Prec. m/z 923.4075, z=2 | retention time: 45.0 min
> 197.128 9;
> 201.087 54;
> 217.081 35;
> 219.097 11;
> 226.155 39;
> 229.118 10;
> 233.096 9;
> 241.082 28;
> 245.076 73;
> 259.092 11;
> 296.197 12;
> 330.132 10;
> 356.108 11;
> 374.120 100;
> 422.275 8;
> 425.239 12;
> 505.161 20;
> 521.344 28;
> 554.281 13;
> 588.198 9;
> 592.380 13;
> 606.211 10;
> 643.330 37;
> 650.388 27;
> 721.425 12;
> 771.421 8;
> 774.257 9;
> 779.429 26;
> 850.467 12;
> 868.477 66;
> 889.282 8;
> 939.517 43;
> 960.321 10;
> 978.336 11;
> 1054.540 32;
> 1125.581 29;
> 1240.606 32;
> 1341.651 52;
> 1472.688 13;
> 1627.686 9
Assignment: DEEMTDADAPKPVVEEA (confident)
Modifications: none | Chemical formula: C76H120N18O33S | Theoretical neutral mass: 1844.7986 Da | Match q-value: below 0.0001 | Measured neutral mass: 1844.800 Da | Residues whose order the peaks leave open: D1-E2, P12-E15, E16-A17
Fragment assignments:
> 197.128 9 [int PV];
> 201.087 54 [y2-H2O];
> 217.081 35 [a2];
> 219.097 11 [y2];
> 226.155 39 [int PK];
> 229.118 10 [int VE];
> 233.096 9 [int MT];
> 241.082 28 [int EE-H2O];
> 245.076 73 [b2];
> 259.092 11 [int EE];
> 296.197 12 [int PVV];
> 330.132 10 [y3-H2O];
> 356.108 11 [b3-H2O];
> 374.120 100 [b3];
> 422.275 8 [int PKPV];
> 425.239 12 [int PVVE];
> 505.161 20 [b4];
> 521.344 28 [int PKPVV];
> 554.281 13 [y11-H2O^2];
> 588.198 9 [b5-H2O];
> 592.380 13 [?];
> 606.211 10 [b5];
> 643.330 37 [y6];
> 650.388 27 [int PKPVVE];
> 721.425 12 [?];
> 771.421 8 [y7];
> 774.257 9 [b7-H2O];
> 779.429 26 [?];
> 850.467 12 [y8-H2O];
> 868.477 66 [y8];
> 889.282 8 [b8-H2O];
> 939.517 43 [y9];
> 960.321 10 [b9-H2O];
> 978.336 11 [b9];
> 1054.540 32 [y10];
> 1125.581 29 [y11];
> 1240.606 32 [y12];
> 1341.651 52 [y13];
> 1472.688 13 [y14];
> 1627.686 9 [?]

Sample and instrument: The sample was prepared from Sordaria macrospora. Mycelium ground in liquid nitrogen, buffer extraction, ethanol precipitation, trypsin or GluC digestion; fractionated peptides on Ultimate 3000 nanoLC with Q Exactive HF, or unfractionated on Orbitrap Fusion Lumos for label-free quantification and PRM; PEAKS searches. The sample: strain: R19027 (wild type); genotype: wild type; genome: PRJNA391581; material: mycelium; time: 7 days; medium: BMM liquid medium; method: trypsin digestion, pH 8. Proteolytic enzyme: trypsin.